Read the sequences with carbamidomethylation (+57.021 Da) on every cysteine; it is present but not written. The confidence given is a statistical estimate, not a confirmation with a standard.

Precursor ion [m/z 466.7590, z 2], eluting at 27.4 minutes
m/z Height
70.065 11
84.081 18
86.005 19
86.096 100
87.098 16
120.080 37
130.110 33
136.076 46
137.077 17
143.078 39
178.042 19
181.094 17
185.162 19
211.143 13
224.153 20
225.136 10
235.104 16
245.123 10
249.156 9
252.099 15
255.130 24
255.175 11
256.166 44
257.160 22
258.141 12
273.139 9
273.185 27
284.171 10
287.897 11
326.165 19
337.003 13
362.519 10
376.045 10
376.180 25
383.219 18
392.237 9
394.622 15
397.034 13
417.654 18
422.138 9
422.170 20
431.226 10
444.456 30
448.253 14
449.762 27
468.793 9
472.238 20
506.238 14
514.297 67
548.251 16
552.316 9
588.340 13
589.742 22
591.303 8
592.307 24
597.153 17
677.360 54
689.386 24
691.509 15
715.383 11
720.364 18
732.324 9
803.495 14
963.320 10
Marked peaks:
| m/z | ion |
|---|---|
| 514.30 | y6 |
| 677.36 | y7 |
| 256.17 | b3 |
| 715.38 | b8 |
| 431.23 | int(LYGP) |
| 70.07 | imm P |
| 84.08 | imm K-17 |
| 86.10 | imm L/I |
| 136.08 | imm Y |
| 87.10 | imm L/I 13C |
Suggested sequence: AALYGPAAAK
How sure: medium, 80%
Observed mass: 931.503 Da

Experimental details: This one is from Morus alba. Sample conditions: material: suspension culture cells; extract: total protein, phenol extraction, tryptic digest. Cleavage enzyme: trypsin. The peptide ions were fragmented by CID; the mass spectrometer was 6550 iFunnel Q-TOF LC/MS.